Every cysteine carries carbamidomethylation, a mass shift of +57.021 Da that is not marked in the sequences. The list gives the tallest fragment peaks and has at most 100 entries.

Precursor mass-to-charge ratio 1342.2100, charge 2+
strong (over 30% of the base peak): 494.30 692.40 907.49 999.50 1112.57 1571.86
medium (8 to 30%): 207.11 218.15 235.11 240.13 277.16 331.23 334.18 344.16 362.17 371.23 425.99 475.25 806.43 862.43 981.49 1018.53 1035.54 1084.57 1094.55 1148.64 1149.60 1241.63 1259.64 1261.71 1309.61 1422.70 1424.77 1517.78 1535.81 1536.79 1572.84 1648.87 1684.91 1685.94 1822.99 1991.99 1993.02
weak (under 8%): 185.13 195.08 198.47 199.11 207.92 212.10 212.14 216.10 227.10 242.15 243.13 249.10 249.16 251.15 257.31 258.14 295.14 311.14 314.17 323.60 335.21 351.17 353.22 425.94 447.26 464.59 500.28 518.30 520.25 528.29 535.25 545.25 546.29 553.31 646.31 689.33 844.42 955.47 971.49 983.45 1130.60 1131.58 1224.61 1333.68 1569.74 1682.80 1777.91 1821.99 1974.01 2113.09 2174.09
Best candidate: EKLEAYQHLFYLLQTNPTYLAK (0.99)
Theoretical neutral mass: 2682.4057 Da
Mass error: -0.1 ppm
Share of listed intensity explained: 72%
Peak labels: 218.15 y2, 331.23 y3, 494.30 y4, 692.40 y6, 806.43 y7, 907.49 y8, 1035.54 y9, 1148.64 y10, 1261.71 y11, 1424.77 y12, 1571.86 y13, 1684.91 y14, 1821.99 y15, 2113.09 y17, 258.14 b2, 371.23 b3, 500.28 b4, 862.43 b7, 999.50 b8, 1112.57 b9, 1259.64 b10, 1422.70 b11, 1535.81 b12, 1648.87 b13, 1991.99 b16, 1018.53 y9-NH3, 240.13 b2-H2O, 353.22 b3-H2O, 844.42 b7-H2O, 981.49 b8-H2O, 1094.55 b9-H2O, 1241.63 b10-H2O, 1517.78 b12-H2O, 1974.01 b16-H2O, 1224.61 b20-H2O++, 971.49 a8, 1084.57 a9, 1333.68 prec-NH3++, 185.13 int(LA), 199.11 int(PT), 207.11 int(AY-CO), 212.10 int(NP), 216.10 int(TN), 235.11 int(AY), 242.15 int(LQ), 243.13 int(LE), 249.16 int(YL-CO), 251.15 int(HL), 277.16 int(YL), 311.14 int(FY), 314.17 int(LEA), 344.16 int(PTY-H2O), 362.17 int(PTY), 475.25 int(PTYL)

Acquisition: Source organism: Homo sapiens. Recorded for this sample: material: eutopic endometrial stromal cells; method: SILAC spike-in standard, Q Exactive LC-MS/MS. Digestion enzyme: trypsin. Fragmentation used: HCD.